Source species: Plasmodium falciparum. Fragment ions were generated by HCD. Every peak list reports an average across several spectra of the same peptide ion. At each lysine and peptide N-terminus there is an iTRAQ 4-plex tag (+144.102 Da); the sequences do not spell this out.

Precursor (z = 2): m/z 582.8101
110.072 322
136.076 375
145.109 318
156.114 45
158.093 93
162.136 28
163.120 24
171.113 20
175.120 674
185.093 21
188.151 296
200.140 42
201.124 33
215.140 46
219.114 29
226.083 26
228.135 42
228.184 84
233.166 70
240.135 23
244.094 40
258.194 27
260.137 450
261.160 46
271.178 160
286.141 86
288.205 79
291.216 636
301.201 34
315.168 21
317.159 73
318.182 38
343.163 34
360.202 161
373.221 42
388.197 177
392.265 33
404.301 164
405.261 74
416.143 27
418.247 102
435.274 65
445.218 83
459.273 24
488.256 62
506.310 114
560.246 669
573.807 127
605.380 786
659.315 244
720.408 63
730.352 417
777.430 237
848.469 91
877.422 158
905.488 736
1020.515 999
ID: DGAGDVAFIR - 99%
Molecular formula: C48[13C]3H81N14[15N]O16; Share of listed intensity explained: 64%; Bond coverage: 9 of 9
Assigned peaks: 605.380: y5+; 905.488: y9+; 175.120: y1+; 560.246: b5+; 260.137: b1+; 730.352: b7+; 145.109: whole tag; 659.315: b6+; 777.430: y7+; 388.197: b3+; 360.202: a3+; 271.178: y2-NH3+; 877.422: b8+; 573.807: prec-H2O++; 506.310: y4+; 418.247: y3-NH3+; 158.093: y1-NH3+; 848.469: y8+; 286.141: internal DVA; 445.218: b4+; 288.205: y2+; 317.159: b2+; 233.166: internal FI-CO; 435.274: y3+; 720.408: y6+; 261.160: internal FI; 244.094: internal AGD; 318.182: internal VAF; 343.163: internal AGDV; 219.114: internal AF; 171.113: internal VA